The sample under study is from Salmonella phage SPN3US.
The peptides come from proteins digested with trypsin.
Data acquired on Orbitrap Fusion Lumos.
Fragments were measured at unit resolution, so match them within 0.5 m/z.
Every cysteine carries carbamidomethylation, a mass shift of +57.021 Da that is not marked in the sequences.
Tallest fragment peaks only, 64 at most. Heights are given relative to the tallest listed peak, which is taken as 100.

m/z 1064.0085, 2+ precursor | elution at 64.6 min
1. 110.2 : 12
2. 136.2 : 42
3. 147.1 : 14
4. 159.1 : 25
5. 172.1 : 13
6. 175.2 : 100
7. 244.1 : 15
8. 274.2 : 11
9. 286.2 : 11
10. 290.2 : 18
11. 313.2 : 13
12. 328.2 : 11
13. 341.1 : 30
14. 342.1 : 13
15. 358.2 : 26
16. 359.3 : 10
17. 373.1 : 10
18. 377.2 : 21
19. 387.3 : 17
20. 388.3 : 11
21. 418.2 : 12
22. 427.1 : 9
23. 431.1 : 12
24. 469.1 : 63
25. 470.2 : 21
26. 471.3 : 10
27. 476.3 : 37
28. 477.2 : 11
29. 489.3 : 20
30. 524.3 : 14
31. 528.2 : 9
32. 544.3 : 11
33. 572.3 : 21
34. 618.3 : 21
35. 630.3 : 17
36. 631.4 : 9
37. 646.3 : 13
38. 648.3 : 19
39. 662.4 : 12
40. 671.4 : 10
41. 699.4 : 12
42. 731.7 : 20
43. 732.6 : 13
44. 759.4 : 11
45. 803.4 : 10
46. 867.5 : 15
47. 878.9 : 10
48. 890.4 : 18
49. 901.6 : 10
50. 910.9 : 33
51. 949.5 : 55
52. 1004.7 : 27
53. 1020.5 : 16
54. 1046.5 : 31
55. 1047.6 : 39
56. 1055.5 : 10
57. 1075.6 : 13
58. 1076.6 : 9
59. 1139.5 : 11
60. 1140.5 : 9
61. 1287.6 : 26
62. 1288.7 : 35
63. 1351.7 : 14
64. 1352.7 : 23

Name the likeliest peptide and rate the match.
GSYPGWQPDANSPVM[Oxidation]HLVR
Confidence: very high

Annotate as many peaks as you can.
{"y1": 175.2, "y2": 274.2, "y3": 387.3, "y4": 524.3, "y5": 671.4, "y7": 867.5, "y10": 1139.5, "y12": 1351.7, "y16^2": 910.9, "b6": 648.3, "b3-H2O": 290.2, "b6-H2O": 630.3, "b7-NH3": 759.4, "a4": 377.2, "imm(H)": 110.2, "imm(Y)": 136.2, "imm(W)": 159.1, "y10 13C": 1140.5}

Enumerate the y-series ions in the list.
y1, y2, y3, y4, y5, y7, y10, y12 and y16.